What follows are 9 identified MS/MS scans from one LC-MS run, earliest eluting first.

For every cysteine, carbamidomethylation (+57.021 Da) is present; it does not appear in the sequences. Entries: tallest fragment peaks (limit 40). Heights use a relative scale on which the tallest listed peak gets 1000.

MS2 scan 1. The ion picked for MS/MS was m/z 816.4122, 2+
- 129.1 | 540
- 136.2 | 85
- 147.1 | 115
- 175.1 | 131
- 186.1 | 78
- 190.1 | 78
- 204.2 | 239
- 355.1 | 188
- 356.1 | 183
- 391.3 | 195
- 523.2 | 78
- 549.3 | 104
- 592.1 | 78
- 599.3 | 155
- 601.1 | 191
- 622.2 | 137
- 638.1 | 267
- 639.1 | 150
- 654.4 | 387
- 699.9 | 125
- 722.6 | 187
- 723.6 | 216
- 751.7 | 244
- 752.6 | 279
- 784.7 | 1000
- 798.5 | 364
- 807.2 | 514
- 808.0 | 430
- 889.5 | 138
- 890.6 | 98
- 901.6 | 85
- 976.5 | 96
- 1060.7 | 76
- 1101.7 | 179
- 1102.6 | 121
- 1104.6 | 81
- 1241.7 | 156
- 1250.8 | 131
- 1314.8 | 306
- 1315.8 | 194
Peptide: (ac)-M(ox)KPIQSPSGVASPM(ox)K, 0.99
Identified fragments: 147.1 = y1, 391.3 = y3, 549.3 = y5, 889.5 = y9, 976.5 = y10, 1104.6 = y11, 1314.8 = y13, 190.1 = b1, 1241.7 = b12, 129.1 = y1-H2O, 807.2 = parent-H2O++, 890.6 = y9 isotope, 1315.8 = y13 isotope

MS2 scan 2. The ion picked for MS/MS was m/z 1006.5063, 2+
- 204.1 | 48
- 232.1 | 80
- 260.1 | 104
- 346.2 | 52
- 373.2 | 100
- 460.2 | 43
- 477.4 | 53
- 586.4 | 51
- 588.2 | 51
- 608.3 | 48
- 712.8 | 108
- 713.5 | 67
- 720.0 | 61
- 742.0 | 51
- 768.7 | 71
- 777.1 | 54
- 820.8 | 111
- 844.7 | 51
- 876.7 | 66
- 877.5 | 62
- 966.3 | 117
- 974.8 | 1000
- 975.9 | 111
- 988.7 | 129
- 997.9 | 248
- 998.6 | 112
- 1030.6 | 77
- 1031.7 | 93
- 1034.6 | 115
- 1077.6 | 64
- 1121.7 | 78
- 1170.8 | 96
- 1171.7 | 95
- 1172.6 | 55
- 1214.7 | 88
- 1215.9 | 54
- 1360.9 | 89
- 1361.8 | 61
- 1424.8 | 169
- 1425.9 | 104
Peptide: CVLSQPIHVM(ox)AGQEITGR, 0.90
Identified fragments: 1077.6 = y10, 1214.7 = y11, 1424.8 = y13, 712.8 = y13++, 777.1 = y14++, 820.8 = y15++, 260.1 = b2, 373.2 = b3, 460.2 = b4, 1034.6 = b9, 997.9 = parent-H2O++, 1215.9 = y11 isotope, 1425.9 = y13 isotope

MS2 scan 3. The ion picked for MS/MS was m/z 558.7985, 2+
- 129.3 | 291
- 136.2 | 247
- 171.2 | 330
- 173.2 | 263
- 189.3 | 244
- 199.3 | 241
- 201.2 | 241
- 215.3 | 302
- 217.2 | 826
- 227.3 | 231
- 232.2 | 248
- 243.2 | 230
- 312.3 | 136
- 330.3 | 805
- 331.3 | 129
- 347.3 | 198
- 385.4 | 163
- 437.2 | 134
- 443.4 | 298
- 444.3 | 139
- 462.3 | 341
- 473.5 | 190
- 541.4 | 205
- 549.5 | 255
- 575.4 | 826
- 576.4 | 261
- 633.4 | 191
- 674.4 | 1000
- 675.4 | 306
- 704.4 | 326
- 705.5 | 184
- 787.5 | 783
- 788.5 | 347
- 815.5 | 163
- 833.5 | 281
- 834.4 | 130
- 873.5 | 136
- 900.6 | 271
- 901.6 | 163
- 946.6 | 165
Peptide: SEILVIDDGR, 0.99
Identified fragments: 232.2 = y2, 347.3 = y3, 462.3 = y4, 575.4 = y5, 674.4 = y6, 787.5 = y7, 900.6 = y8, 217.2 = b2, 330.3 = b3, 443.4 = b4, 199.3 = b2-H2O, 312.3 = b3-H2O, 189.3 = a2, 576.4 = y5 isotope, 675.4 = y6 isotope, 788.5 = y7 isotope, 901.6 = y8 isotope

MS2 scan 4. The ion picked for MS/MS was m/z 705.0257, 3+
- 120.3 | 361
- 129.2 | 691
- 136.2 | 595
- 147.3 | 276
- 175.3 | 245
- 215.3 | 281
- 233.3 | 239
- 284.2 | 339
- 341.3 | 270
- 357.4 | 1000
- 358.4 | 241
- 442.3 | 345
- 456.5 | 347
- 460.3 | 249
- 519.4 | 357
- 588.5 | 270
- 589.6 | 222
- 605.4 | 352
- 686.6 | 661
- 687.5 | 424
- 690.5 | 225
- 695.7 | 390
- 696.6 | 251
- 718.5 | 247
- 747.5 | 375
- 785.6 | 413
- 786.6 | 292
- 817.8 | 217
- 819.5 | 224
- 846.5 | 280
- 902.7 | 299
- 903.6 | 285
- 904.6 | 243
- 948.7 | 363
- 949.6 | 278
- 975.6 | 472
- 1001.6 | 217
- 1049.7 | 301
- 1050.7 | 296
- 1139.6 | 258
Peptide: RVLFSDVSAYEVDLGTDAR, 0.90
Identified fragments: 175.3 = y1, 519.4 = y5, 747.5 = y7, 846.5 = y8, 605.4 = y11++, 718.5 = b6, 129.2 = a1, 341.3 = a3, 690.5 = a6, 975.6 = y9 or b9, 120.3 = immonium F, 136.2 = immonium Y

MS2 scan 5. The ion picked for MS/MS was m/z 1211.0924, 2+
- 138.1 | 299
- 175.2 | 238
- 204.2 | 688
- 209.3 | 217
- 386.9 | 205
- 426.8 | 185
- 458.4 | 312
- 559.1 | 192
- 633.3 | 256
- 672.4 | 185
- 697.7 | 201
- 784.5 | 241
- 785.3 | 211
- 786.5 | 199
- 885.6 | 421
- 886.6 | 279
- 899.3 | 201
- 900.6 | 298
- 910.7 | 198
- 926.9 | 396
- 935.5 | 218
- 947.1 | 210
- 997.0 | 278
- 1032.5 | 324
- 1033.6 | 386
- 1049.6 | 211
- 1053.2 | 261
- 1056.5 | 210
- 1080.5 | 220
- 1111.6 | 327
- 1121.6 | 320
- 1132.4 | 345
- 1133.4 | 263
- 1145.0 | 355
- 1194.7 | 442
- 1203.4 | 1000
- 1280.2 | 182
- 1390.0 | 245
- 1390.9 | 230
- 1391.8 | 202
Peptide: HVSDTMLSNASFVFPDNTPLTK, 0.90
Identified fragments: 458.4 = y4, 885.6 = y8, 1032.5 = y9, 1049.6 = y19++, 784.5 = b7, 1056.5 = b10, 209.3 = a2, 886.6 = y8 isotope

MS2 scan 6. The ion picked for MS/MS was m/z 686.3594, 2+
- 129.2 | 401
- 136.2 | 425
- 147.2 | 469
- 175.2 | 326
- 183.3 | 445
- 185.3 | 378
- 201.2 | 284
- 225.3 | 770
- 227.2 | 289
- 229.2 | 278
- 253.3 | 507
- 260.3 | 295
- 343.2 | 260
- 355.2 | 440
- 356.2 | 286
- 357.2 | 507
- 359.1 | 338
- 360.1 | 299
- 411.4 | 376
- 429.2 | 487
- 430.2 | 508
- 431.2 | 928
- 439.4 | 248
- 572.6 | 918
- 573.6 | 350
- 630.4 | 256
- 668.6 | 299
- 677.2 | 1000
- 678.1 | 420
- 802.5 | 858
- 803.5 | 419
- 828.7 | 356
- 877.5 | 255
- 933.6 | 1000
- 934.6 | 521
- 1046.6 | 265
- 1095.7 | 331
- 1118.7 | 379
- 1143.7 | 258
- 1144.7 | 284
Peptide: GGGGPIMGDLWALK, 0.99
Identified fragments: 147.2 = y1, 260.3 = y2, 630.4 = y5, 802.5 = y7, 933.6 = y8, 1046.6 = y9, 1143.7 = y10, 572.6 = y10++, 229.2 = b4, 439.4 = b6, 129.2 = y1-H2O, 201.2 = a4, 677.2 = parent-H2O++, 803.5 = y7 isotope, 934.6 = y8 isotope

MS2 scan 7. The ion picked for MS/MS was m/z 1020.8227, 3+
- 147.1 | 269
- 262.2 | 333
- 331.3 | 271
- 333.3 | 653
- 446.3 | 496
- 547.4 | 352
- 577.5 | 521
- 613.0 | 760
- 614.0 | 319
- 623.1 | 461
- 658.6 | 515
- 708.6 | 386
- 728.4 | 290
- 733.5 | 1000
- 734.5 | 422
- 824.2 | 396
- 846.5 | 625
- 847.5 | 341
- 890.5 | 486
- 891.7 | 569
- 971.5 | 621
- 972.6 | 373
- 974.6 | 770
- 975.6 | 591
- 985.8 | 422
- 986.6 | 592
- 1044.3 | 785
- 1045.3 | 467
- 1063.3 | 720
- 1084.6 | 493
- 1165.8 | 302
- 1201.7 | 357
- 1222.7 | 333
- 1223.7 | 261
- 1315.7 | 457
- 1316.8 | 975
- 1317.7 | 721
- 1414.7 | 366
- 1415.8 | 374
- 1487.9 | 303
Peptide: VPTDSVEAGDICAVCGIDNIQIGETIADK, 0.99
Identified fragments: 147.1 = y1, 262.2 = y2, 333.3 = y3, 446.3 = y4, 547.4 = y5, 733.5 = y7, 846.5 = y8, 974.6 = y9, 1201.7 = y11, 1316.8 = y12, 824.2 = y15++, 728.4 = b7, 971.5 = b10, 1084.6 = b11, 1315.7 = b13, 1414.7 = b14, 1044.3 = b20++, 734.5 = y7 isotope, 847.5 = y8 isotope, 972.6 = b10 isotope, 975.6 = y9 isotope, 1317.7 = y12 isotope, 1415.8 = b14 isotope

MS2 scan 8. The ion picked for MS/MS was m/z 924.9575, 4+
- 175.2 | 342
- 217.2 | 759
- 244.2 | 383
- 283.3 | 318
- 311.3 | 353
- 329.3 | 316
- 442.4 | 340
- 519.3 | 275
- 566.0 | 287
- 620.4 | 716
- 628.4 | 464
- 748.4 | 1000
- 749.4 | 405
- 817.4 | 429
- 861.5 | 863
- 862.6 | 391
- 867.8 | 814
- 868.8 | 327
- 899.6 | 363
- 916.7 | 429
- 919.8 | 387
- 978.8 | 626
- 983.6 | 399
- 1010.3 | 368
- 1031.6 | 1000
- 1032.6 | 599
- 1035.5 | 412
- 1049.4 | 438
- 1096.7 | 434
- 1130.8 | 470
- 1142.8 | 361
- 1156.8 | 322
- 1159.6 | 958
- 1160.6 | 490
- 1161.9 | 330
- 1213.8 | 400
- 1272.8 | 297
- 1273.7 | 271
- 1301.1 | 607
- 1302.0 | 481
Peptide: GLSALDAPGKPFCDPEATGALINELQGLIQTNDDR, 0.90
Identified fragments: 175.2 = y1, 519.3 = y4, 620.4 = y5, 748.4 = y6, 861.5 = y7, 1031.6 = y9, 1159.6 = y10, 1272.8 = y11, 329.3 = b4, 442.4 = b5, 628.4 = b7, 978.8 = b20++, 1035.5 = b21++, 749.4 = y6 isotope, 862.6 = y7 isotope, 1032.6 = y9 isotope, 1160.6 = y10 isotope, 1273.7 = y11 isotope

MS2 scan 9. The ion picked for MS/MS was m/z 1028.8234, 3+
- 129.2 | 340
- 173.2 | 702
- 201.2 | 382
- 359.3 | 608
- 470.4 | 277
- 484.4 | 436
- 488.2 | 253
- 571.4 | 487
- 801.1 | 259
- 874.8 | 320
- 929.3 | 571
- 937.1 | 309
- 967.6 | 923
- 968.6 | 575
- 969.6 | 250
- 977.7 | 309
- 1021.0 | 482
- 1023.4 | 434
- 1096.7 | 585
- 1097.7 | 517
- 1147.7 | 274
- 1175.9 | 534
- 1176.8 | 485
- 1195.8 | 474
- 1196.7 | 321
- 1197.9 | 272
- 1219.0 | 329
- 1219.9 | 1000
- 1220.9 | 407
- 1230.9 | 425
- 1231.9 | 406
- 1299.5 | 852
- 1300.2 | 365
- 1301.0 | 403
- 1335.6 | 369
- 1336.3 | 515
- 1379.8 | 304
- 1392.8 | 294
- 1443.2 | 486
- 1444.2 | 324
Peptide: SLTDACSGCDIVFHAAALVEPWLPDPSR, 0.90
Identified fragments: 359.3 = y3, 571.4 = y5, 967.6 = y8, 484.4 = y8++, 1096.7 = y9, 1195.8 = y10, 1379.8 = y12, 1175.9 = y21++, 1219.0 = y22++, 1299.5 = y23++, 201.2 = b2, 488.2 = b5, 470.4 = b5-H2O, 173.2 = a2, 968.6 = y8 isotope, 1097.7 = y9 isotope, 1196.7 = y10 isotope

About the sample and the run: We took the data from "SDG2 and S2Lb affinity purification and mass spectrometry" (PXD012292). Sample species: Arabidopsis thaliana. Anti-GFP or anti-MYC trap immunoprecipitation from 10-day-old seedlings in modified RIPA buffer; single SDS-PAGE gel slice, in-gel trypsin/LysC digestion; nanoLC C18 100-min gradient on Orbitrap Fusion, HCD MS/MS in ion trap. Sample conditions: material: seedlings; time: 10 days old. The protein sample was treated with trypsin for digestion. The measurements were made on Orbitrap Fusion. Fragments were measured at unit resolution, so match them within 0.5 m/z.